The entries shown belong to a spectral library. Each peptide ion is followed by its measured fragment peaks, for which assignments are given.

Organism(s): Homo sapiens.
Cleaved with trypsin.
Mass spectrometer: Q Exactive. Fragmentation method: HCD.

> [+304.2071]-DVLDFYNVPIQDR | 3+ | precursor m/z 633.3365
101.071 5 imm(Q)
102.055 3
103.054 5
110.071 4
112.087 4 imm(R-NH3)
116.070 4
119.049 5
120.081 100 imm(F)
136.075 91 imm(Y)
158.092 7 y1-NH3
169.096 2
175.118 34 y1
183.149 16 internal-PI-CO
186.123 7 internal-NV-CO
193.097 11
211.143 7 internal-PI
214.118 2 internal-NV
229.117 4 internal-LD
230.169 5
233.091 2
233.180 3
235.107 7 internal-DF-CO
244.092 3 internal-QD
261.086 2
263.102 4 internal-DF
272.058 11
273.119 3 y2-NH3
278.113 11 internal-YN
283.143 5
290.145 4 y2
299.138 8
300.053 3
305.213 5 cleaved tag
314.673 5 y5^2+
332.159 2
339.202 6 internal-PIQ
340.162 2
383.166 4
384.149 5
401.176 8 y3-NH3
418.203 10 y3
420.240 31 b1
451.319 10
454.229 4 internal-PIQD
491.314 6 a2
519.308 36 b2
531.287 12 y4
604.398 2 a3
611.312 8 y5-NH3
628.339 87 y5
709.366 8
727.407 10 y6
746.416 6
747.418 97 b4
789.465 2
822.451 8
824.423 5 y7-NH3
841.450 15 y7
866.492 8 a5
894.486 30 b5
935.534 4
1004.512 4 y8
1057.548 3 b6
1171.591 3 b7
Confidence in the match: 99%

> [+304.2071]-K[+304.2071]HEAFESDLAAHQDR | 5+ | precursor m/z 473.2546
102.055 34 imm(E)
110.072 100 imm(H)
112.087 3 imm(R-NH3)
120.081 76 imm(F)
155.093 3
158.093 5 y1-NH3
173.092 4 internal-EA-CO
175.119 37 y1
181.061 4
191.118 11 internal-AF-CO
201.087 3 internal-EA
201.124 5 internal-DL-CO
203.067 5 internal-SD
209.104 8 internal-AH
219.113 6 internal-AF
229.118 4 internal-DL
230.170 4
249.098 4
249.124 13 internal-FE-CO
266.125 7 internal-HQ
277.118 10 internal-FE
278.136 20 y4^2+
280.141 3 internal-AAH
282.531 3
282.865 37
290.146 10 y2
292.197 17 b2^3+
305.214 7 cleaved tag
313.654 9 y5^2+
314.098 6 internal-ESD-H2O
316.151 6 internal-SDL
322.241 3
325.879 8
332.109 6 internal-ESD
335.211 25 b3^3+
349.173 7 y6^2+
355.265 17
358.890 17 b4^3+
368.760 7
369.262 63 b1^2+
388.289 4
400.194 4 y3-H2O
401.178 7 y3-NH3
405.715 5 y7^2+
418.205 33 y3
423.794 19
437.291 6
437.792 67 b2^2+
488.316 4
502.313 20 b3^2+
506.745 5 y9^2+
518.279 7 b8^3+
537.832 15 b4^2+
538.238 5 y4-NH3
555.264 38 y4
582.399 4
611.364 4 b5^2+
626.301 41 y5
697.339 36 y6
719.458 3
776.917 14 b8^2+
810.422 11 y7
925.449 6 y8
1012.482 10 y9
Confidence in the match: 99%